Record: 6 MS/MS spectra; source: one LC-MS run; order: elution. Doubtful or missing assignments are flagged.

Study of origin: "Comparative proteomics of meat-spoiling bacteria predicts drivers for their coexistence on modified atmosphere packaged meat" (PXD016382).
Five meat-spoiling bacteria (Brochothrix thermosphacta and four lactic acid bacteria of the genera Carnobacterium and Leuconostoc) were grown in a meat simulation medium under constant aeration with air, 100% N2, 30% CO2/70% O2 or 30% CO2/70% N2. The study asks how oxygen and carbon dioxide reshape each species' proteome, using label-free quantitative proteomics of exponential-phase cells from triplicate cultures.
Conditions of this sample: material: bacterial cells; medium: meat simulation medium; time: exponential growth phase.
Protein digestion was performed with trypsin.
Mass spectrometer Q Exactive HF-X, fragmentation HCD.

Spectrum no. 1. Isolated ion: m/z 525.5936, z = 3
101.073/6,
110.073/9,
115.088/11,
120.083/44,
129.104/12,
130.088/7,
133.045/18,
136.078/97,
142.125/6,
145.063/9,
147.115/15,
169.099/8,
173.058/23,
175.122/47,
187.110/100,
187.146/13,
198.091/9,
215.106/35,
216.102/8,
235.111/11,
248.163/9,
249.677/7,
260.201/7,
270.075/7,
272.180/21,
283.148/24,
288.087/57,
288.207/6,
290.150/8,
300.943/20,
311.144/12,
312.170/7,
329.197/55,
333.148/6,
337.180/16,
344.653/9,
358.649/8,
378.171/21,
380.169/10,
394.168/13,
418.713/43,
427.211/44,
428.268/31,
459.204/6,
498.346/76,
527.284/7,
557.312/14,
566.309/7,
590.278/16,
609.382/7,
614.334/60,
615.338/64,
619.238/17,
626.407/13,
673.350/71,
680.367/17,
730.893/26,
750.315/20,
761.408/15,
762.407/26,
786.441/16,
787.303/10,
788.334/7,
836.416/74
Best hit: GTHYC(cam)PAC(cam)QPLLR isolated at M+2
Reliability: firm
Bond coverage: 8 of 12
Neutral mass: 1573.759 Da (M+2 peak)
Ions assigned: 175.12 y1; 288.21 y2; 498.35 y4; 249.68 y4++; 626.41 y5; 786.44 y6; 459.20 b4; 619.24 b5; 358.65 b6++; 394.17 b7++; 609.38 y5-NH3; 101.07 imm Q; 110.07 imm H; 133.05 imm C(cam); 136.08 imm Y

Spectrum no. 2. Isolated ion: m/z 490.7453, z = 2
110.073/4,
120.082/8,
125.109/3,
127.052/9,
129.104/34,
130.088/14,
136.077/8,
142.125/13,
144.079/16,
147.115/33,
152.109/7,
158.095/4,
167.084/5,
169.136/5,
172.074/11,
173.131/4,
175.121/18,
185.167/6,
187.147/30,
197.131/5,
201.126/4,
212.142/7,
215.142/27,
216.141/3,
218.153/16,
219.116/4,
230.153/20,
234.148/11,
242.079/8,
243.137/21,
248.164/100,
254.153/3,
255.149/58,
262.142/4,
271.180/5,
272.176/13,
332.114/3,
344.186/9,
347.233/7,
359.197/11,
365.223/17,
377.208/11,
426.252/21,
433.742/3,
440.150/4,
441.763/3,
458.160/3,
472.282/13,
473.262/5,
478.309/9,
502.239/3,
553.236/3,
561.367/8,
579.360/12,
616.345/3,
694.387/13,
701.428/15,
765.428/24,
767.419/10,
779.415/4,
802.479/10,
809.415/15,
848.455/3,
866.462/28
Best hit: (cam)-GGDDTLFAK
Reliability: fair
Neutral mass: 979.476 Da
Ions assigned: 147.12 y1; 218.15 y2; 365.22 y3; 478.31 y4; 579.36 y5; 694.39 y6; 809.42 y7; 172.07 b2; 129.10 y1-H2O; 130.09 y1-NH3; 201.13 y2-NH3; 144.08 a2; 332.11 internal DDT; 120.08 imm F

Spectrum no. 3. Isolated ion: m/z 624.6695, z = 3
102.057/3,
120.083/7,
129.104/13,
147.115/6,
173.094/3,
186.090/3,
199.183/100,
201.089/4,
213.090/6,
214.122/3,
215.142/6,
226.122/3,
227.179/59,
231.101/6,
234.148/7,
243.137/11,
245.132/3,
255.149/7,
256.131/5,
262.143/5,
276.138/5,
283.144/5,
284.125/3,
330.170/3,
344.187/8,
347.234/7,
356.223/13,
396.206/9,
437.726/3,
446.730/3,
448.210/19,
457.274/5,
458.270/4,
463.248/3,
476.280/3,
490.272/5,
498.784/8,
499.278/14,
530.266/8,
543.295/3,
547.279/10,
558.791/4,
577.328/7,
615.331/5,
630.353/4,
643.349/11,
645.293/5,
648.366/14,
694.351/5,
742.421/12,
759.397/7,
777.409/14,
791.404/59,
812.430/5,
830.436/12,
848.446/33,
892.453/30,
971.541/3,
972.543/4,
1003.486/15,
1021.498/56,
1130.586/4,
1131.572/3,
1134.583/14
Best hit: no peptide assigned
Neutral mass: 1870.987 Da

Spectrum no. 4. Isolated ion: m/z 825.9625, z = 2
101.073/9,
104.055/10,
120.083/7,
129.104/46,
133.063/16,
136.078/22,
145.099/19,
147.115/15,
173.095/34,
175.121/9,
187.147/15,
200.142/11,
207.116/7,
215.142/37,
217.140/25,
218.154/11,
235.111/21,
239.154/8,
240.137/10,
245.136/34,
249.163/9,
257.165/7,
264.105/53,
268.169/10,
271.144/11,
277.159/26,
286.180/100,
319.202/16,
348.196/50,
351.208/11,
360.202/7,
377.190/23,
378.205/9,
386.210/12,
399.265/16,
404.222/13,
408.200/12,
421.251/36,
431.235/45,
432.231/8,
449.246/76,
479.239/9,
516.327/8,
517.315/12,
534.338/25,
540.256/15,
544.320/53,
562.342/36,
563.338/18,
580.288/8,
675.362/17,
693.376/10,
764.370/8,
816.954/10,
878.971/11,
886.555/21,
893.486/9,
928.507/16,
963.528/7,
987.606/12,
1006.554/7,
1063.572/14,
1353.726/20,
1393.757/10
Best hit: KQENYTPILMLTAK isolated at M+1
Reliability: good
Bond coverage: 7 of 13
Neutral mass: 1649.910 Da (M+1 peak)
Ions assigned: 147.12 y1; 218.15 y2; 319.20 y3; 886.56 y8; 987.61 y9; 1393.76 y12; 257.17 b2; 386.21 b3; 764.37 b6; 129.10 y1-H2O; 200.14 y2-H2O; 239.15 b2-H2O; 240.14 b2-NH3; 479.24 b8-NH3++; 816.95 precursor-NH3++; 101.07 imm Q; 104.06 imm M; 136.08 imm Y

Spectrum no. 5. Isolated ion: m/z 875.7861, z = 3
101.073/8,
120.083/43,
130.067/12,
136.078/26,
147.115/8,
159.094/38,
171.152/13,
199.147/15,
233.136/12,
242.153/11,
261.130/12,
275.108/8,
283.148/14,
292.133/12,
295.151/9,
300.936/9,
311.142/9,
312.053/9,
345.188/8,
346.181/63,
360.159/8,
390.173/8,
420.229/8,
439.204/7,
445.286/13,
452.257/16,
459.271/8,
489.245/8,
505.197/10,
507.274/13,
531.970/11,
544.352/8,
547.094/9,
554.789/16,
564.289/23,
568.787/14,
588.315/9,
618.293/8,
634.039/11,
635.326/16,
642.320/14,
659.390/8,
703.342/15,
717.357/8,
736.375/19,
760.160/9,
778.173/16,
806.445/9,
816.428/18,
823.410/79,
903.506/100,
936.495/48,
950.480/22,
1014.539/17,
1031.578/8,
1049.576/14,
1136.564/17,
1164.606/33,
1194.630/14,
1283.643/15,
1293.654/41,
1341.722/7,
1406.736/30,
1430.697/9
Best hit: IQSIHDQQWFFYQPFDVVQAK isolated at M+1
Reliability: firm
Bond coverage: 10 of 20
Neutral mass: 2624.336 Da (M+1 peak)
Ions assigned: 147.12 y1; 445.29 y4; 544.35 y5; 806.45 y7; 903.51 y8; 452.26 y8++; 1194.63 y10; 242.15 b2; 950.48 b8; 1136.56 b9; 568.79 b9++; 1283.64 b10; 642.32 b10++; 1430.70 b11; 1014.54 y9-NH3; 736.38 y12-NH3++; 360.16 internal PFD; 439.20 internal FYQ; 101.07 imm Q; 120.08 imm F; 136.08 imm Y; 159.09 imm W

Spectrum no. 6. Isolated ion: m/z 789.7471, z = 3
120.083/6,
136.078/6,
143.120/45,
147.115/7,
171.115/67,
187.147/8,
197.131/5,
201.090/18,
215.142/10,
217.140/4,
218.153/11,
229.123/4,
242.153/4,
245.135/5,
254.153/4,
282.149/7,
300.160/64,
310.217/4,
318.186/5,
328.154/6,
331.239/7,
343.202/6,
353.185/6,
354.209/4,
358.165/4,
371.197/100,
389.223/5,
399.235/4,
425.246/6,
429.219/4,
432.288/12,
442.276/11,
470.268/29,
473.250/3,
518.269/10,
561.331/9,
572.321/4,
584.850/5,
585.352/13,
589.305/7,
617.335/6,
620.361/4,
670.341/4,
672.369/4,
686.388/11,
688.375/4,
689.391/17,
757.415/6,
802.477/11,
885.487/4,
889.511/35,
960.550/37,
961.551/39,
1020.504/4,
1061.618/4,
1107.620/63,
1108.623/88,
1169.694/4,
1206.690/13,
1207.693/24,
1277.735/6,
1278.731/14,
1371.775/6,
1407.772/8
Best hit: LTIEDMYEPYLLQHGFLQR isolated at M+1
Reliability: tentative
Neutral mass: 2366.219 Da (M+1 peak)
Ions assigned: 620.36 y5; 757.42 y6; 885.49 y7; 1371.78 y11; 686.39 y11++; 215.14 b2; 197.13 b2-H2O; 310.22 b3-H2O; 187.15 a2; 120.08 imm F; 136.08 imm Y